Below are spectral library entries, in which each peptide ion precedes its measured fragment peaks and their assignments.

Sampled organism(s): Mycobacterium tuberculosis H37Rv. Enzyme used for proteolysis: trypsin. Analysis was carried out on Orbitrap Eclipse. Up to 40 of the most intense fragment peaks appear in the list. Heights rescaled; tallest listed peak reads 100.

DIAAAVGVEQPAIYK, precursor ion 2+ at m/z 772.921
```text
1004.537	100 y9
591.352	77 y5
300.156	73 b3
201.123	72 a2
330.191	60
371.194	54 b4
133.065	43
229.119	42 b2
442.232	40 b5
1003.481	39
1103.610	34 y10
310.176	31 y2
875.424	28
1132.528	26
129.102	25 y1-H2O
1148.537	24
703.377	24
120.081	23
260.103	23
284.124	23
282.182	22 internal-PAI
258.109	21 internal-EQ
1174.655	21 y11
487.297	21
175.119	19
329.147	19
169.097	18 internal-PA
848.449	18 y7
171.149	18
1215.660	18
695.376	18
904.472	17
331.141	17
136.076	16 immonium Y
1114.502	16
1104.598	15
181.657	14
214.119	14 internal-AAA
702.386	14 y6-NH3
1149.522	13
```
ID confidence: 0.99